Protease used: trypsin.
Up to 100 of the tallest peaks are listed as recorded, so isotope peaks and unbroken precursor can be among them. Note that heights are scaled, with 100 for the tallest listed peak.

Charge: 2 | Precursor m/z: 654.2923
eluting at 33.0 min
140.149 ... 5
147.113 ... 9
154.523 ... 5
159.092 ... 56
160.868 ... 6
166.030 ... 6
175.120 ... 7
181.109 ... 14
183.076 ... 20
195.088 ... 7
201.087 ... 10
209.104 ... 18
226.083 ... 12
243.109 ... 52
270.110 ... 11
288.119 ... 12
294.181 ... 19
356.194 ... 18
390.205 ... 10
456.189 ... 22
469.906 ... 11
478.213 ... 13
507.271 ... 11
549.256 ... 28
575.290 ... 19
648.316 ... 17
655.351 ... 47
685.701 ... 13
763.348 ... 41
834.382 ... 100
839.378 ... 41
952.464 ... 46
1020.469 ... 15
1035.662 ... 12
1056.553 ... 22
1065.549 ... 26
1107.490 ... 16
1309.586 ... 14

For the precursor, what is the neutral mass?
Mass (neutral) 1306.570 Da, computed as (m/z − 1.00728) × 2.

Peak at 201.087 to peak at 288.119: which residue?
A gap of 87.032 fits serine (S), residue mass 87.032.

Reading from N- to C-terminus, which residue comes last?
K (lysine).

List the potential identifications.
[Acetyl]-SASWADVADSEK (firm, 99%)

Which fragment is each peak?
147.113	y1
159.092	Imm-W
183.076	b2-H2O
201.087	b2
270.110	b3-H2O
288.119	b3
456.189	b4-H2O
478.213	y4
549.256	y5
648.316	y6
763.348	y7
834.382	y8
1020.469	y9
1107.490	y10

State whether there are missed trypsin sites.
No, none.

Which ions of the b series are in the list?
b2 and b3.